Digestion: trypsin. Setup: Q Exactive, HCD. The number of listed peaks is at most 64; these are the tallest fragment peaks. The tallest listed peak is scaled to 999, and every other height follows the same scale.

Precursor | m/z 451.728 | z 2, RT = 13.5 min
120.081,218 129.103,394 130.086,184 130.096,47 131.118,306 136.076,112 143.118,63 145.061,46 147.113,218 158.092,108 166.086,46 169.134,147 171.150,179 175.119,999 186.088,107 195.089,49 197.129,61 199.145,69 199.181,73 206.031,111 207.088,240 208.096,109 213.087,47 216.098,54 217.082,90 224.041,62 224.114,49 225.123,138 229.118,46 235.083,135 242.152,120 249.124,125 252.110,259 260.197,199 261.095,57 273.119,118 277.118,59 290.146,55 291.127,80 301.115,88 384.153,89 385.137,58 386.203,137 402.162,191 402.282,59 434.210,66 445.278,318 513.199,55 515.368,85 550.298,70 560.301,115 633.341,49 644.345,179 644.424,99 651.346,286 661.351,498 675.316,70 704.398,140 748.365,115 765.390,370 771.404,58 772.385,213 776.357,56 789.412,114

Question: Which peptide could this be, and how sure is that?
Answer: HNTFIDR
Confidence: high, 99%

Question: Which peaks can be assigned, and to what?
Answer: imm. F (120.08), y1-NH3 (158.09), y1 (175.12), a2 (224.11), b2-NH3 (235.08), b2 (252.11), y2-NH3 (273.12), y2 (290.15), y3-NH3 (386.20), y4 (550.30), y5-H2O (633.34), y5 (651.35), y6-NH3 (748.37), y6 (765.39)